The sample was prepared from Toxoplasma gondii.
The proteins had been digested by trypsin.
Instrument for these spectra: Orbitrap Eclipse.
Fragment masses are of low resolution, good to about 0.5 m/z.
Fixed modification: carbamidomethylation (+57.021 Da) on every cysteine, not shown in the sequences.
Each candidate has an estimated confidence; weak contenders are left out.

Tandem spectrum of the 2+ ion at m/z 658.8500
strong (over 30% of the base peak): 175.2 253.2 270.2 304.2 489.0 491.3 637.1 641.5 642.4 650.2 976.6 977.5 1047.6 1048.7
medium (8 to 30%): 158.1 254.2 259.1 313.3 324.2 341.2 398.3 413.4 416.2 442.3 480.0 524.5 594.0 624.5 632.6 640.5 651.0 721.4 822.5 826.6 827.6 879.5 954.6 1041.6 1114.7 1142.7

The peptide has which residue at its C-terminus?
Arginine, R.

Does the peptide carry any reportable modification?
The answer is no.

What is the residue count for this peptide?
The peptide has 13 residues.

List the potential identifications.
* LRAPGTTEGASTR [high, 99%]

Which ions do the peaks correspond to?
mz,ion
158.1,y1-NH3
175.2,y1
253.2,b2-NH3
259.1,y2-NH3
270.2,b2
313.3,a3
324.2,b3-NH3
341.2,b3
416.2,y4-H2O
442.3,b9 2+
480.0,y10-H2O 2+
489.0,y10 2+
491.3,y5
524.5,y11 2+
650.2,prec-H2O 2+
721.4,y7
822.5,y8
826.6,b8
879.5,y9
954.6,b10
976.6,y10
977.5,y10 iso1
1041.6,b11
1047.6,y11
1048.7,y11 iso1
1114.7,a12
1142.7,b12

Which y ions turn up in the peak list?
y1, y5, y7, y8, y9, y10 and y11.

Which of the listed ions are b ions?
b2, b3, b8, b9, b10, b11 and b12.

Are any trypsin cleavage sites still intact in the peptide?
Yes, 1; the enzyme did not cut after R2.

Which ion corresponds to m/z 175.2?
The signal at m/z 175.2 is annotated y1: the last residue (R), charge 1+.